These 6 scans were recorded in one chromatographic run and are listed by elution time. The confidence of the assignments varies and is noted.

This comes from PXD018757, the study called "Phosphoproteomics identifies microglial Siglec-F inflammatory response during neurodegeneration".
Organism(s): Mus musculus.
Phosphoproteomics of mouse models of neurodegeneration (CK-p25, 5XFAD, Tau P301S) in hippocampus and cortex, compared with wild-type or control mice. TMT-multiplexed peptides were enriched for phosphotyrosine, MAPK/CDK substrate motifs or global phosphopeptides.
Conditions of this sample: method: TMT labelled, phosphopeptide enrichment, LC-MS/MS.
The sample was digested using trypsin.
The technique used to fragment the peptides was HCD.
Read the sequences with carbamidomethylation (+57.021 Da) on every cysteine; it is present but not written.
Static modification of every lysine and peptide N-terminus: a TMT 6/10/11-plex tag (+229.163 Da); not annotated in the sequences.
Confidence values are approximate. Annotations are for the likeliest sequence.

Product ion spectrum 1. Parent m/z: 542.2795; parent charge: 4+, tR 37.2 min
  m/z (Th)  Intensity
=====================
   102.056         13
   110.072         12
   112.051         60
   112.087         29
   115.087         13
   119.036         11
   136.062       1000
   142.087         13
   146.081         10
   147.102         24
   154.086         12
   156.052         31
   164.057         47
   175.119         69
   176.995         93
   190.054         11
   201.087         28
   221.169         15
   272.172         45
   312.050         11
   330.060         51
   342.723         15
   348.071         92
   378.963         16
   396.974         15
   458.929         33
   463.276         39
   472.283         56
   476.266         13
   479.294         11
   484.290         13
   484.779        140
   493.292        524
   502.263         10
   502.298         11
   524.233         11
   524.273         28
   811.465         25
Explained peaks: none
Putative peptide: no confident match

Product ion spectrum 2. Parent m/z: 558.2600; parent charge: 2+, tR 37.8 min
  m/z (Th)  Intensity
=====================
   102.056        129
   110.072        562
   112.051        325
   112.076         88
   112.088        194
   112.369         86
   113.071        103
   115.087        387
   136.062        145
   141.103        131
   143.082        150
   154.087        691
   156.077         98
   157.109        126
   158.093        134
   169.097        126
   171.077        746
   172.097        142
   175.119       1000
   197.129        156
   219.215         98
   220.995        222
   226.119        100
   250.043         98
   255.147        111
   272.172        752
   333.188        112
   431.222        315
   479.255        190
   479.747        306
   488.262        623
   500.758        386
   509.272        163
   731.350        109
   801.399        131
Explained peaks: none
Putative peptide: no reliable match

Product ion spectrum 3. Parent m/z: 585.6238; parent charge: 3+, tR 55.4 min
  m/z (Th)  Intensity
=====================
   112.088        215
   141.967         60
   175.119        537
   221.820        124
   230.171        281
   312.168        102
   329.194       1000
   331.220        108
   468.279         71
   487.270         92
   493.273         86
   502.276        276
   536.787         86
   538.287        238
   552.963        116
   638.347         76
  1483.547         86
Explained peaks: none
Putative peptide: no peptide assigned

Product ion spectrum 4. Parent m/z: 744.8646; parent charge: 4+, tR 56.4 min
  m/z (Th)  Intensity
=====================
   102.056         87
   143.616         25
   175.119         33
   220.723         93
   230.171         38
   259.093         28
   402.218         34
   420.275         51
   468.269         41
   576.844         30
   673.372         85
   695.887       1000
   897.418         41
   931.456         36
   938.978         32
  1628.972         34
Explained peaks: none
Putative peptide: no reliable match

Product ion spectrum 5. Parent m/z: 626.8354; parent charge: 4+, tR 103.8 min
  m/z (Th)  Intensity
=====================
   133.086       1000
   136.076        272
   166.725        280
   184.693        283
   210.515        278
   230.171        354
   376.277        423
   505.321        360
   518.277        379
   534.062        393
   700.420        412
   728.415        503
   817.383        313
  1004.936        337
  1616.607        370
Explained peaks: none
Putative peptide: no confident match

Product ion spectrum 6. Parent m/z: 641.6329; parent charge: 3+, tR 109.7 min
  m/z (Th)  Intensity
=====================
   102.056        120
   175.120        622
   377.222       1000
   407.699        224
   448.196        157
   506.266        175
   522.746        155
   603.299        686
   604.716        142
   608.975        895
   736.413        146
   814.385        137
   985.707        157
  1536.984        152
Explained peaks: none
Putative peptide: unassigned